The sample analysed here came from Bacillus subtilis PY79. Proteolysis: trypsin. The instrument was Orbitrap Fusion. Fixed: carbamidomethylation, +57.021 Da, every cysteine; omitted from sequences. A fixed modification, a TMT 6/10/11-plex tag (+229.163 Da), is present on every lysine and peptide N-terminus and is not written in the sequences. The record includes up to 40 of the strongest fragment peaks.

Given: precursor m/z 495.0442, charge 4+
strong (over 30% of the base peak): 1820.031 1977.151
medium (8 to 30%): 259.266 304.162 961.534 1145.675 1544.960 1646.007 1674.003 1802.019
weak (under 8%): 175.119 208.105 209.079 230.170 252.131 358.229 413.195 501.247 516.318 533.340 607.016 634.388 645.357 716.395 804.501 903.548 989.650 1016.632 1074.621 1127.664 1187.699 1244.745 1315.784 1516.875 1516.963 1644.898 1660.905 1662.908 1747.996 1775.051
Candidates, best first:
1. FREAVEILKEER, very high
Modifications: only the fixed ones
Chemical formula: C83[13C]8H151N21[15N]2O25
Theoretical neutral mass: 1976.1461 Da
Precursor error: +0.8 ppm
Share of listed intensity explained: 64%
Measured neutral mass: 1976.148 Da
Assigned peaks: y1 = 175.119 | y2 = 304.162 | y5 = 903.548 | y6 = 1016.632 | y7 = 1145.675 | y8 = 1244.745 | y9 = 1315.784 | b2 = 533.340 | b6 = 961.534 | b7 = 1074.621 | b8 = 1187.699 | b9 = 1544.960 | b10 = 1674.003 | y7-H2O = 1127.664 | b2-NH3 = 516.318 | b3-NH3 = 645.357 | b4-NH3 = 716.395 | a3 = 634.388 | a9 = 1516.963 | a10 = 1646.007 | precursor = 1977.151 | intact tag = 230.170